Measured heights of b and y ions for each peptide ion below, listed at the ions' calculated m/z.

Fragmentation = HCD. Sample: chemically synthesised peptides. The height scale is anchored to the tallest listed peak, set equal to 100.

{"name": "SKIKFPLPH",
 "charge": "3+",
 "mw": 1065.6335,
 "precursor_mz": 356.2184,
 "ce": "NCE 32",
 "ms2": [[156.08, 58, "y1+"], [216.13, 18, "b2+"], [232.14, 20, "y4++"], [253.13, 100, "y2+"], [302.69, 5, "b5++"], [305.67, 1, "y5++"], [329.22, 13, "b3+"], [366.21, 7, "y3+"], [369.72, 2, "y6++"], [457.31, 4, "b4+"], [463.27, 16, "y4+"], [604.38, 2, "b5+"], [610.33, 7, "y5+"], [738.43, 2, "y6+"]]}

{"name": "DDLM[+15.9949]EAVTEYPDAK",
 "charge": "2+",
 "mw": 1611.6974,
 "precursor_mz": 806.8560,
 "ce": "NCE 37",
 "ms2": [[147.11, 9, "y1+"], [218.15, 54, "y2+"], [231.06, 15, "b2+"], [333.18, 11, "y3+"], [344.15, 29, "b3+"], [430.23, 100, "y4+"], [491.18, 9, "b4+"], [593.29, 29, "y5+"], [620.22, 3, "b5+"], [691.26, 3, "b6+"], [722.34, 6, "y6+"], [823.38, 18, "y7+"], [922.45, 10, "y8+"], [993.49, 7, "y9+"], [1122.53, 6, "y10+"]]}

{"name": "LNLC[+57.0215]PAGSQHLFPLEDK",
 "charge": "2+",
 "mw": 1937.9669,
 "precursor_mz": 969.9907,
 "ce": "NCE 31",
 "ms2": [[147.11, 5, "y1+"], [228.13, 100, "b2+"], [262.14, 24, "y2+"], [341.22, 54, "b3+"], [391.18, 5, "y3+"], [501.25, 14, "b4+"], [504.27, 5, "y4+"], [601.32, 78, "y5+"], [671.34, 6, "y12++"], [719.87, 44, "y13++"], [748.39, 34, "y6+"], [799.89, 33, "y14++"], [839.42, 15, "b15++"], [856.43, 12, "y15++"], [861.47, 5, "y7+"], [913.45, 5, "y16++"], [1078.51, 7, "b10+"], [1126.59, 5, "y9+"], [1191.59, 17, "b11+"], [1213.62, 6, "y10+"], [1270.64, 14, "y11+"], [1338.66, 30, "b12+"], [1438.73, 55, "y13+"]]}

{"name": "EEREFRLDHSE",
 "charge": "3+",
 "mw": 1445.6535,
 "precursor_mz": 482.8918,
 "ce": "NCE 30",
 "ms2": [[148.06, 19, "y1+"], [235.09, 38, "y2+"], [372.15, 2, "y3+"], [378.69, 4, "y6++"], [415.19, 4, "b3+"], [424.21, 5, "b6++"], [452.22, 20, "y7++"], [487.18, 2, "y4+"], [516.74, 2, "y8++"], [538.26, 100, "b8++"], [544.24, 17, "b4+"], [594.79, 1, "y9++"], [600.26, 2, "y5+"], [606.79, 70, "b9++"], [650.31, 11, "b10++"], [659.31, 15, "y10++"], [691.30, 2, "b5+"]]}

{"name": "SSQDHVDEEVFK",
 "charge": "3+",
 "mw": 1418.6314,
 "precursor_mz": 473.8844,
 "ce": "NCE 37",
 "ms2": [[147.11, 74, "y1+"], [175.07, 26, "b2+"], [197.13, 1, "y3++"], [294.18, 100, "y2+"], [393.25, 21, "y3+"], [418.16, 5, "b4+"], [501.75, 21, "y8++"], [514.20, 2, "b9++"], [522.29, 10, "y4+"], [555.22, 6, "b5+"], [559.26, 10, "y9++"], [623.29, 2, "y10++"], [651.33, 13, "y5+"], [654.28, 3, "b6+"], [666.81, 8, "y11++"], [766.36, 36, "y6+"], [769.31, 3, "b7+"], [865.43, 22, "y7+"], [898.35, 3, "b8+"], [1002.49, 6, "y8+"], [1027.40, 3, "b9+"], [1117.52, 4, "y9+"]]}

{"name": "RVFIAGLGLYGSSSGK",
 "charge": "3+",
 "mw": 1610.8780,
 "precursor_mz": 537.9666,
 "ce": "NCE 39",
 "ms2": [[147.11, 12, "y1+"], [204.13, 19, "y2+"], [256.18, 2, "b2+"], [291.17, 24, "y3+"], [294.19, 5, "b5++"], [322.70, 4, "b6++"], [343.16, 6, "y7++"], [378.20, 19, "y4+"], [403.25, 9, "b3+"], [407.75, 1, "b8++"], [465.23, 19, "y5+"], [516.33, 20, "b4+"], [522.25, 74, "y6+"], [587.37, 10, "b5+"], [644.39, 100, "b6+"], [685.32, 63, "y7+"], [757.47, 10, "b7+"], [798.40, 6, "y8+"], [814.49, 78, "b8+"], [855.42, 16, "y9+"], [927.58, 13, "b9+"]]}

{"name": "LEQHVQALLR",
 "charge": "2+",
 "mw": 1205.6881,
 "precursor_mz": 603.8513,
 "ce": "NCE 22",
 "ms2": [[175.12, 19, "y1+"], [243.13, 20, "b2+"], [288.20, 9, "y2+"], [371.19, 20, "b3+"], [401.29, 7, "y3+"], [418.76, 29, "y7++"], [472.32, 21, "y4+"], [482.79, 100, "y8++"], [508.25, 28, "b4+"], [547.31, 31, "y9++"], [600.38, 73, "y5+"], [607.32, 42, "b5+"], [699.45, 44, "y6+"], [735.38, 13, "b6+"], [806.42, 8, "b7+"], [836.51, 49, "y7+"], [919.50, 8, "b8+"], [964.57, 19, "y8+"], [1032.58, 11, "b9+"]]}

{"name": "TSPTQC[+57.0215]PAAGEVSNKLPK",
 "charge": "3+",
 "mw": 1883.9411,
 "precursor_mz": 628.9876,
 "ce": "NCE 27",
 "ms2": [[147.11, 6, "y1+"], [189.09, 20, "b2+"], [244.17, 17, "y2+"], [357.25, 3, "y3+"], [393.25, 3, "y7++"], [486.28, 6, "y9++"], [605.84, 20, "y12++"], [685.86, 23, "y13++"], [686.42, 9, "y6+"], [749.89, 23, "y14++"], [785.49, 6, "y7+"], [800.41, 26, "y15++"], [848.94, 100, "y16++"], [971.55, 9, "y9+"], [1042.59, 3, "y10+"], [1210.68, 9, "y12+"]]}

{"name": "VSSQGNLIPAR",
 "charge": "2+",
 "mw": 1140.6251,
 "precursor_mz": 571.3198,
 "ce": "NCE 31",
 "ms2": [[175.12, 8, "y1+"], [187.11, 13, "b2+"], [246.16, 3, "y2+"], [343.21, 100, "y3+"], [402.20, 2, "b4+"], [434.75, 2, "y8++"], [456.29, 32, "y4+"], [459.22, 1, "b5+"], [478.27, 2, "y9++"], [569.38, 19, "y5+"], [683.42, 19, "y6+"], [686.35, 4, "b7+"], [740.44, 75, "y7+"], [799.43, 2, "b8+"], [868.50, 13, "y8+"], [955.53, 22, "y9+"], [1042.56, 14, "y10+"]]}

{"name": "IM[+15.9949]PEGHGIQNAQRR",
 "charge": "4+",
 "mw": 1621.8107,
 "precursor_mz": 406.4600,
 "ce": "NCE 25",
 "ms2": [[261.13, 8, "b2+"], [360.53, 2, "y9+++"], [379.54, 3, "y10+++"], [386.71, 2, "y6++"], [422.55, 2, "y11+++"], [443.25, 1, "y7++"], [454.90, 100, "y12+++"], [471.77, 13, "y8++"], [503.92, 12, "y13+++"], [540.29, 4, "y9++"], [568.81, 24, "y10++"], [633.33, 16, "y11++"], [681.85, 2, "y12++"]]}

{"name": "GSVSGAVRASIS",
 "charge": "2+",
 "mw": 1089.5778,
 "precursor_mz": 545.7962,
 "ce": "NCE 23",
 "ms2": [[106.05, 9, "y1+"], [145.06, 4, "b2+"], [219.13, 24, "y2+"], [244.13, 16, "b3+"], [306.17, 5, "y3+"], [331.16, 44, "b4+"], [357.70, 2, "b8++"], [377.20, 6, "y4+"], [388.18, 5, "b5+"], [393.22, 3, "b9++"], [424.24, 11, "y9++"], [436.73, 30, "b10++"], [459.22, 8, "b6+"], [473.77, 35, "y10++"], [493.27, 31, "b11++"], [517.29, 3, "y11++"], [533.30, 31, "y5+"], [558.29, 7, "b7+"], [632.37, 31, "y6+"], [703.41, 18, "y7+"], [714.39, 9, "b8+"], [760.43, 66, "y8+"], [785.43, 8, "b9+"], [847.46, 100, "y9+"], [872.46, 30, "b10+"], [946.53, 4, "y10+"], [985.54, 8, "b11+"]]}

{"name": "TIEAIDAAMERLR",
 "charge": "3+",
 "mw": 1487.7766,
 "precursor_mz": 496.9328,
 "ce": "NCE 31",
 "ms2": [[175.12, 3, "y1+"], [215.14, 9, "b2+"], [344.18, 1, "b3+"], [423.73, 17, "y7++"], [444.30, 1, "y3+"], [481.25, 5, "y8++"], [537.79, 7, "y9++"], [573.31, 24, "y10++"], [637.83, 100, "y11++"], [694.37, 4, "y12++"]]}

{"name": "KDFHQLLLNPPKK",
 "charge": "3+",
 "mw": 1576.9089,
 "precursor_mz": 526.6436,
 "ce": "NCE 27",
 "ms2": [[147.11, 17, "y1+"], [235.16, 11, "y4++"], [244.13, 3, "b2+"], [264.63, 3, "b4++"], [275.21, 5, "y2+"], [292.18, 6, "y5++"], [328.66, 47, "b5++"], [348.72, 10, "y6++"], [372.26, 12, "y3+"], [385.20, 67, "b6++"], [405.27, 9, "y7++"], [441.75, 100, "b7++"], [461.81, 6, "y8++"], [469.31, 99, "y4+"], [498.29, 58, "b8++"], [525.84, 12, "y9++"], [528.26, 36, "b4+"], [555.31, 48, "b9++"], [583.36, 75, "y5+"], [594.37, 6, "y10++"], [603.84, 8, "b10++"], [656.32, 16, "b5+"], [667.90, 12, "y11++"], [696.44, 64, "y6+"], [716.41, 13, "b12++"], [725.41, 58, "y12++"], [769.40, 18, "b6+"], [809.52, 51, "y7+"], [882.48, 19, "b7+"], [922.61, 20, "y8+"], [995.57, 8, "b8+"], [1109.61, 7, "b9+"]]}

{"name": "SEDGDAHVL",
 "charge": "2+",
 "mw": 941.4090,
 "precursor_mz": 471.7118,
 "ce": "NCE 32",
 "ms2": [[132.10, 12, "y1+"], [217.08, 100, "b2+"], [231.17, 7, "y2+"], [277.65, 1, "y5++"], [306.16, 1, "y6++"], [332.11, 10, "b3+"], [356.63, 2, "b7++"], [368.23, 39, "y3+"], [439.27, 28, "y4+"], [554.29, 8, "y5+"], [611.31, 29, "y6+"], [712.25, 6, "b7+"], [726.34, 79, "y7+"], [855.38, 3, "y8+"]]}